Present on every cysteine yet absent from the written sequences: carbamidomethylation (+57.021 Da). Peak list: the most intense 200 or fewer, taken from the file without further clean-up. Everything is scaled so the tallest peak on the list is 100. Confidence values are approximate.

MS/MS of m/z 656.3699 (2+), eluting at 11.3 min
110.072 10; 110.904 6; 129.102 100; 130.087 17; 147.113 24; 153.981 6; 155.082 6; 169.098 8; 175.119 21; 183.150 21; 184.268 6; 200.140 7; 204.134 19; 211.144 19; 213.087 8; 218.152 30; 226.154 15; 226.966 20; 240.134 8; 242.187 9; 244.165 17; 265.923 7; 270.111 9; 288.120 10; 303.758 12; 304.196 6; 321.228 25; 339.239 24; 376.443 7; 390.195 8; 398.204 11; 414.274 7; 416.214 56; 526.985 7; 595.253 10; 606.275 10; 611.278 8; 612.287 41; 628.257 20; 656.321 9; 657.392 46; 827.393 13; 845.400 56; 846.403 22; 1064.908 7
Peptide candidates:
  KPLKPAASEGDAK (99%)
Formula: C57H98N16O19 | Calculated monoisotopic mass: 1310.7194 Da | Matched intensity: 46% | Bonds covered: 7 of 12 | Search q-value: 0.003 | Source protein: 26S proteasome non-ATPase regulatory subunit 2 (Rpn1, Q9VW54) | Protein's organism: Drosophila melanogaster | Observed mass: 1310.725 Da | Order taken from the database: K1-P2, P5-A7, S8-E9, G10-D11
Matched peaks:
147.113: y1
218.152: y2
390.195: y4
606.275: y6
845.400: y9
226.154: b2
339.239: b3
129.102: y1-H2O
130.087: y1-NH3
200.140: y2-H2O
827.393: y9-H2O
321.228: b3-H2O
240.134: int. PAA
288.120: int. ASE
846.403: y9 M+1

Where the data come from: Biological source: Drosophila melanogaster. Sample conditions: extract: affinity pull-down. Digestion enzyme: trypsin. Instrument and fragmentation method: Q Exactive, HCD.